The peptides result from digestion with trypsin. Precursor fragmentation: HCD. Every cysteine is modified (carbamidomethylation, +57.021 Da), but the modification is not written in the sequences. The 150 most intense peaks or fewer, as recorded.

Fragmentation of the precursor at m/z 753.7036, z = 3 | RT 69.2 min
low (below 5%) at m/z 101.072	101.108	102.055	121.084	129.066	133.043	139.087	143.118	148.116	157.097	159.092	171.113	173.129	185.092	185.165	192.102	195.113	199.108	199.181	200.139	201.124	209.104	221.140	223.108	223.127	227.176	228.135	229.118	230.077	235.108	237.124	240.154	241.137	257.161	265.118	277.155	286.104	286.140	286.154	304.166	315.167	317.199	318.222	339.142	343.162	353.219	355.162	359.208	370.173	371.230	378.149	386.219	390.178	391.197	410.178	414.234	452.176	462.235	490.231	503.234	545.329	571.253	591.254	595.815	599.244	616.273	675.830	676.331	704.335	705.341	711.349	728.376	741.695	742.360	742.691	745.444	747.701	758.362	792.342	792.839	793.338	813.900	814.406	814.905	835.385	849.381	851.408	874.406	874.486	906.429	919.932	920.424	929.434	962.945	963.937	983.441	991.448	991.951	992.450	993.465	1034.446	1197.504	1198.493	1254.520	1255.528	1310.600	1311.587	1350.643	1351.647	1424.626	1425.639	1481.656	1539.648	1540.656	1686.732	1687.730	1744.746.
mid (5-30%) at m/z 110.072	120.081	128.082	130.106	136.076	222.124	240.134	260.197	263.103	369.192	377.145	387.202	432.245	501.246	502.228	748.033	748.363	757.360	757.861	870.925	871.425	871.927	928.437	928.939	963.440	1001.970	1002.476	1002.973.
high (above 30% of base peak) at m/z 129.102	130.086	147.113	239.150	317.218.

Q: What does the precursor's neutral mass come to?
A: Computed: 2258.089 Da. Method: (m/z − 1.00728) × 3.

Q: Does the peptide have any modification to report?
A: None to report.

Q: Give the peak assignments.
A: 147.113 is y1 +K, 260.197 is y2 +L, 317.218 is y3 +G, 432.245 is y4 +D, 545.329 is y5 +L, 745.444 is y7 +SI, 874.486 is y8 +E, 595.815 is y10²⁺ +CR, 1350.643 is y11 +C, 675.830 is y11²⁺, 757.360 is y12²⁺ +Y, 813.900 is y13²⁺ +L, 870.925 is y14²⁺ +N, 928.437 is y15²⁺ +D, 1001.970 is y16²⁺ +F, 257.161 is b2 +QK, 129.102 is y1-H2O, 130.086 is y1-NH3, 414.234 is y4-H2O, 919.932 is y15-NH3²⁺, 993.465 is y16-NH3²⁺, 239.150 is b2-H2O, 240.134 is b2-NH3, 120.081 is b2-H2O²⁺, 386.219 is b3-H2O, 387.202 is b3-NH3, 501.246 is b4-H2O, 502.228 is b4-NH3, 616.273 is b5-NH3, 728.376 is b6-H2O, 792.342 is b12-H2O²⁺, 792.839 is b12-NH3²⁺, 849.381 is b13-NH3²⁺, 962.945 is b15-H2O²⁺, 991.448 is b16-H2O²⁺, 101.072 is a1, 747.701 is precursor-H2O³⁺, 748.033 is precursor-NH3³⁺, 143.118 is internal-GL-CO, 171.113 is internal-GL, 173.129 is internal-SI-CO, 199.181 is internal-IL-CO, 200.139 is internal-NL-CO, 201.124 is internal-SI, 227.176 is internal-IL, 228.135 is internal-NL, 229.118 is internal-LD, 230.077 is internal-DN, 235.108 is internal-FD-CO, 263.103 is internal-FD, 277.155 is internal-LY, 286.140 is internal-LDG, 343.162 is internal-DNL, 377.145 is internal-FDN, 391.197 is internal-KFD, 490.231 is internal-FDNL, 101.108 is imm K, 102.055 is imm E, 133.043 is imm C(cam), 136.076 is imm Y, 130.106 is y1-H2O M+1, 148.116 is y1 M+1, 240.154 is b2-H2O M+1, 241.137 is b2-NH3 M+1, 318.222 is y3 M+1, 378.149 is internal-FDN M+1, 503.234 is b4-NH3 M+1, 676.331 is y11²⁺ M+1, 748.363 is precursor-NH3³⁺ M+1, 757.861 is y12²⁺ M+1, 758.362 is y12²⁺ M+2, 793.338 is b12-NH3²⁺ M+1, 814.406 is y13²⁺ M+1, 814.905 is y13²⁺ M+2, 871.425 is y14²⁺ M+1, 871.927 is y14²⁺ M+2, 928.939 is y15²⁺ M+1, 929.434 is y15²⁺ M+2, 963.440 is b15-H2O²⁺ M+1, 963.937 is b15-H2O²⁺ M+2, 991.951 is b16-H2O²⁺ M+1, 992.450 is b16-H2O²⁺ M+2, 1002.476 is y16²⁺ M+1, 1002.973 is y16²⁺ M+2, 1351.647 is y11 M+1

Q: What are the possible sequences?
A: QKFDNLYCCRESILDGLK (prob. 99%)

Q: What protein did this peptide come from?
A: Putative adenosylhomocysteinase 3 (Ahcyl2, Q68FL4), residues 368 to 385; it is shared, with other genes numbering 1.

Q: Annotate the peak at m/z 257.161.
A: The annotation at m/z 257.161 is b2, which stands for the first 2 residues (QK), charge 1+.

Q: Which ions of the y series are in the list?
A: y1, y2, y3, y4, y5, y7, y8, y10, y11, y12, y13, y14, y15 and y16.

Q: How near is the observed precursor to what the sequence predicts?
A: Theory gives m/z 753.7014; the error is then +2.9 ppm.